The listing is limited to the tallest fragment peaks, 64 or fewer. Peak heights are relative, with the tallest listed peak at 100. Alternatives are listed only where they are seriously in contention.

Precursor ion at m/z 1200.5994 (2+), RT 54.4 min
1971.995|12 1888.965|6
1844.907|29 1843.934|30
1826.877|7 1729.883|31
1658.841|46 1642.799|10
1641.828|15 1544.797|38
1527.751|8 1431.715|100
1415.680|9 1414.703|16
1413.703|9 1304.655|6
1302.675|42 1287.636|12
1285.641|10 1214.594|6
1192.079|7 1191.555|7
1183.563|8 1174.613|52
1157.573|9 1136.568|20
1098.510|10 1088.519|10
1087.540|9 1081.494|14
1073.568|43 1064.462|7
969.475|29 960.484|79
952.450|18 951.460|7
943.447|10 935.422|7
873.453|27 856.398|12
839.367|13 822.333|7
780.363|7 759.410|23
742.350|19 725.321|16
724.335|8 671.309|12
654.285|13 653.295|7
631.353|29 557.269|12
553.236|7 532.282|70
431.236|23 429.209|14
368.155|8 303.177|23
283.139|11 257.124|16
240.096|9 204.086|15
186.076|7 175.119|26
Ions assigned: y(1) at 175.119, internal QQ at 257.124, b(3)-H2O at 283.139, y(2) at 303.177, b(4) at 429.209, y(3) at 431.236, y(4) at 532.282, b(5) at 557.269, y(5) at 631.353, b(6)-H2O at 653.295, b(6)-NH3 at 654.285, b(6) at 671.309, b(7)-H2O at 724.335, b(7)-NH3 at 725.321, b(7) at 742.350, y(6) at 759.410, b(8)-NH3 at 839.367, b(8) at 856.398, y(7) at 873.453, b(9)-H2O at 951.460, b(9)-NH3 at 952.450, y(8) at 960.484, b(9) at 969.475, y(9) at 1073.568, b(10)-NH3 at 1081.494, b(10) at 1098.510, y(10) at 1174.613, precursor-NH3^2 at 1192.079, y(11)-NH3 at 1285.641, y(11) at 1302.675, y(12)-H2O at 1413.703, y(12)-NH3 at 1414.703, y(12) at 1431.715, b(14) at 1527.751, y(13) at 1544.797, y(14)-NH3 at 1641.828, y(14) at 1658.841, y(15) at 1729.883, y(16) at 1843.934, y(17) at 1971.995
Interpretation: ATQQQNANIEQTLSNQVTQQR
Confidence: 0.99
Modifications: none; Calculated mass: 2399.1789 Da; Share of listed intensity explained: 81%; Bond coverage: 17 of 20; Source protein: Enhancer of mRNA-decapping protein 4 (A0A7M7QHE3); Position in protein: 720-740; Taxon: Nasonia vitripennis; Observed mass: 2399.184 Da

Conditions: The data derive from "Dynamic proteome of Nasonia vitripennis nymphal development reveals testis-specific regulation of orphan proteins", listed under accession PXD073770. Material from Nasonia vitripennis was analysed. Protease for the digest: trypsin. Data were collected on Q Exactive HF.